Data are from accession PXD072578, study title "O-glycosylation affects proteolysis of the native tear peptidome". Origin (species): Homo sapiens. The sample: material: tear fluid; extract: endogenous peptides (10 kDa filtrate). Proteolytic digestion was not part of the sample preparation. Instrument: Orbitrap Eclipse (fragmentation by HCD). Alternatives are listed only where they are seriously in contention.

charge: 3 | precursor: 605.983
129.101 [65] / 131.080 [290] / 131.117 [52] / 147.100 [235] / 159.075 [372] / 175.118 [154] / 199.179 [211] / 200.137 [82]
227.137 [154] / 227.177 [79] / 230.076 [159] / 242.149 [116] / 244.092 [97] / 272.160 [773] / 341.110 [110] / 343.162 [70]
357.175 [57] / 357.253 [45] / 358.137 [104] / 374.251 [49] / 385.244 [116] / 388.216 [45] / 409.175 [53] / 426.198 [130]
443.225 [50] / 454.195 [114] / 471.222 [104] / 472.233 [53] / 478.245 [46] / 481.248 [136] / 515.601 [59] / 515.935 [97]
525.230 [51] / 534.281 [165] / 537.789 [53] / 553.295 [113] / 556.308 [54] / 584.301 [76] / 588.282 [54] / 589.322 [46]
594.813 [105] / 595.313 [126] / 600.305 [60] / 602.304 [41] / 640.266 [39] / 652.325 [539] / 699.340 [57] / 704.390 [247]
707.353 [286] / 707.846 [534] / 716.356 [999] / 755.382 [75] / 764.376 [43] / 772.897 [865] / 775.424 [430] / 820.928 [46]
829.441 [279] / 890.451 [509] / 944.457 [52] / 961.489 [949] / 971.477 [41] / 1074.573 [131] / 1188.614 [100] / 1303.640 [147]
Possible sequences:
1. SALLQDNIADAVAC[Carbamidomethyl]AKR (0.99)
Modified residues: carbamidomethylation on C14
Molecular formula: C75H130N24O26S
Explained intensity: 86%
Bonds covered: 13 of 16
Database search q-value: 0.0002
From protein: Lysozyme C (LYZ, P61626)
Species: Homo sapiens
Order taken from the database: S1-A2, V12-A13, A15-K16
Fragment matches:
129.101 [65] unassigned / 131.080 [290] a2+ / 131.117 [52] unassigned / 147.100 [235] unassigned / 159.075 [372] b2+ / 175.118 [154] y1+ / 199.179 [211] internal LL-CO / 200.137 [82] internal AK
227.137 [154] unassigned / 227.177 [79] internal LL / 230.076 [159] internal DN / 242.149 [116] internal LQ / 244.092 [97] internal QD / 272.160 [773] b3+ / 341.110 [110] unassigned / 343.162 [70] internal DNI
357.175 [57] internal LQD / 357.253 [45] unassigned / 358.137 [104] internal QDN / 374.251 [49] y3+ / 385.244 [116] b4+ / 388.216 [45] y7++ / 409.175 [53] unassigned / 426.198 [130] unassigned
443.225 [50] unassigned / 454.195 [114] unassigned / 471.222 [104] internal LQDN / 472.233 [53] unassigned / 478.245 [46] unassigned / 481.248 [136] y9++ / 515.601 [59] y14+++ / 515.935 [97] y14+++ M+1
525.230 [51] unassigned / 534.281 [165] y4+ / 537.789 [53] y10++ / 553.295 [113] y15+++ / 556.308 [54] unassigned / 584.301 [76] unassigned / 588.282 [54] unassigned / 589.322 [46] unassigned
594.813 [105] y11++ / 595.313 [126] y11++ M+1 / 600.305 [60] precursor-NH3+++ / 602.304 [41] unassigned / 640.266 [39] unassigned / 652.325 [539] y12++ / 699.340 [57] unassigned / 704.390 [247] y6+
707.353 [286] y13-H2O++ / 707.846 [534] y13-NH3++ / 716.356 [999] y13++ / 755.382 [75] unassigned / 764.376 [43] y14-NH3++ / 772.897 [865] y14++ / 775.424 [430] y7+ / 820.928 [46] y15-NH3++
829.441 [279] y15++ / 890.451 [509] y8+ / 944.457 [52] y9-NH3+ / 961.489 [949] y9+ / 971.477 [41] unassigned / 1074.573 [131] y10+ / 1188.614 [100] y11+ / 1303.640 [147] y12+